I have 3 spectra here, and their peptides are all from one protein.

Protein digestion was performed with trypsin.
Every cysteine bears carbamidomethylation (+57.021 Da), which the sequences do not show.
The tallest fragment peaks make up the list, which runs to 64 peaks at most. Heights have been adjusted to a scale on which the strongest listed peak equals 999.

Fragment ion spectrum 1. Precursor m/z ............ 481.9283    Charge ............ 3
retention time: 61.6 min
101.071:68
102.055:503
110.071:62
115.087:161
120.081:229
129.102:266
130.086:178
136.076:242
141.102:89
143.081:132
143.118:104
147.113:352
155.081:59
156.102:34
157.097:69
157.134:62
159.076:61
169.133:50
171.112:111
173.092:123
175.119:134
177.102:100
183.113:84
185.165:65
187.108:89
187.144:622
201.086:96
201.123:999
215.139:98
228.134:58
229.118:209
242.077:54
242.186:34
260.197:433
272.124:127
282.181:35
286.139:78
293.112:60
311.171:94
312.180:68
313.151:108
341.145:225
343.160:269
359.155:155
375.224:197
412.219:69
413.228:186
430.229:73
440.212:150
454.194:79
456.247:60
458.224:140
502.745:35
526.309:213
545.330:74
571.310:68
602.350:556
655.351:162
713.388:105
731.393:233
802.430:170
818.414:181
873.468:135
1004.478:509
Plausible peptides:
1. VGDSVIAAEGGLDIK | confident
Fragment matches: y(6) 602.350, E immonium 102.055, y(2) 260.197, y(1) 147.113, int. GGLD 343.160, a(2) 129.102, y(7) 731.393, b(4)-H2O 341.145, y(3) 375.224, y(1)-NH3 130.086, y(8) 802.430, b(4) 359.155, b(5)-H2O 440.212, b(5) 458.224, y(9) 873.468, b(3) 272.124, b(8) 713.388, int. GLD 286.139, y(5) 545.330, a(5) 430.229, b(2) 157.097, b(6) 571.310, int. GGL 228.134, y(2)-H2O 242.186

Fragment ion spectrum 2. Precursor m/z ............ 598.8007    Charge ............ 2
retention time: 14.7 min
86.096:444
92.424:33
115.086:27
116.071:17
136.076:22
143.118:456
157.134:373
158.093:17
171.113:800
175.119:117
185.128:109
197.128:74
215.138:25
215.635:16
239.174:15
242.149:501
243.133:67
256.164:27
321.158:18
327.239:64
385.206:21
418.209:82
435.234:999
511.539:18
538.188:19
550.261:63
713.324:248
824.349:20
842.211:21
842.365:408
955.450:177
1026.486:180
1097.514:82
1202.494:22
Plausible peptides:
1. VAAIEYDPYR | confident
Fragment matches: y(3) 435.234, b(2) 171.113, b(3) 242.149, a(2) 143.118, L/I immonium 86.096, y(6) 842.365, int. AI-CO 157.134, y(5) 713.324, y(8) 1026.486, y(7) 955.450, y(1) 175.119, int. AI 185.128, y(3)-NH3 418.209, y(9) 1097.514, int. IE 243.133, y(4) 550.261, int. AAI 256.164, int. IE-CO 215.138, Y immonium 136.076, int. AAIE 385.206, y(6)-H2O 824.349, y(2)-NH3 321.158, y(1)-NH3 158.093

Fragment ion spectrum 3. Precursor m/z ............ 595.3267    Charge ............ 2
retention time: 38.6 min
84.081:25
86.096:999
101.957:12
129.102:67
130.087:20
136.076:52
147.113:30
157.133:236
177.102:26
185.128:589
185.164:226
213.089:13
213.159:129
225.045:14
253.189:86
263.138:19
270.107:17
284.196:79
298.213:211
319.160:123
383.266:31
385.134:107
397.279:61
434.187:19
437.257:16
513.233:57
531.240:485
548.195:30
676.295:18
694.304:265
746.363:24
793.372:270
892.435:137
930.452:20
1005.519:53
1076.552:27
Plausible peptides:
1. IALVVYPDGDK | confident
Fragment matches: L/I immonium 86.096, b(2) 185.128, y(5) 531.240, y(7) 793.372, y(6) 694.304, a(2) 157.133, int. LV-CO 185.164, b(3) 298.213, y(8) 892.435, int. LV 213.159, y(3) 319.160, int. PDGD 385.134, int. ALV 284.196, y(1)-H2O 129.102, b(4) 397.279, y(5)-H2O 513.233, y(9) 1005.519, Y immonium 136.076, int. ALVV 383.266, y(1) 147.113, y(10) 1076.552, K-NH3 immonium 84.081, y(1)-NH3 130.087, y(4) 434.187, int. VY 263.138, y(6)-H2O 676.295, int. PDG 270.107, int. PD 213.089

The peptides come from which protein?
Large ribosomal subunit protein uL2 (rplB, P56030, Helicobacter pylori).

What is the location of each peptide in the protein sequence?
VAAIEYDPYR (78-87), IALVVYPDGDK (91-101), VGDSVIAAEGGLDIK (112-126).

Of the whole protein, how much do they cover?
36 of 276 residues, which is 13%.